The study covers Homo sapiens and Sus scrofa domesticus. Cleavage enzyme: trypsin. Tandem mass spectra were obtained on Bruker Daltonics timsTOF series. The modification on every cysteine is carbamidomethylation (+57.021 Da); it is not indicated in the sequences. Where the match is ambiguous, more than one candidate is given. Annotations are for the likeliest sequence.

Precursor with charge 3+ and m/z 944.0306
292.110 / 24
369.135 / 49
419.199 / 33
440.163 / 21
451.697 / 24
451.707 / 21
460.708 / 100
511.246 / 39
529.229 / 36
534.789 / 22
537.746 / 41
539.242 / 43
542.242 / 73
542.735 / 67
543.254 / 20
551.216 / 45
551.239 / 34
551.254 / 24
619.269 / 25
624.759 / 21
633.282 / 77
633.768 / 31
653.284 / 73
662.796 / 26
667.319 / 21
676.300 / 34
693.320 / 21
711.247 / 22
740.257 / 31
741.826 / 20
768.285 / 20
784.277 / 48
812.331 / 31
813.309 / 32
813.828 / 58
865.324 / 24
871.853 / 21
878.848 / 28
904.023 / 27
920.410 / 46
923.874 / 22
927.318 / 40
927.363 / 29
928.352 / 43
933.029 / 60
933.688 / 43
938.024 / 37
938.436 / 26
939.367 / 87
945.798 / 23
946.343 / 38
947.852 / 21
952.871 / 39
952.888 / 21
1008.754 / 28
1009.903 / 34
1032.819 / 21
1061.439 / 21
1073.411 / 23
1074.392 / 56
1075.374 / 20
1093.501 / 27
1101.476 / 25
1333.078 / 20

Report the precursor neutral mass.
The expression (m/z − 1.00728) × 3 evaluates to 2829.070 Da.

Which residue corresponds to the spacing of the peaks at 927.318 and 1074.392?
The distance between the peaks is 147.074, which fits the residue mass of phenylalanine (F), 147.068.

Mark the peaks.
b3 (369.135) | b9-H2O^2 (460.708) | a5 (511.246) | b5 (539.242) | b10-H2O^2 (542.242) | b10-NH3^2 (542.735) | y4 (551.216) | b10^2 (551.239) | b6 (653.284) | b12^2 (676.300) | y5 (711.247) | y11^2 (740.257) | b15^2 (878.848) | b9-H2O (920.410) | y7 (927.318) | precursor-H2O^3 (938.024) | b17^2 (1009.903) | y8 (1074.392) | b10 (1101.476)

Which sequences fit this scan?
CHAAVNPSTYYSNCMFDTCN[Deamidated]CEK (0.95)

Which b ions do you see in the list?
b3, b5, b6, b10, b12, b15 and b17.

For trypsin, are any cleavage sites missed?
No, none.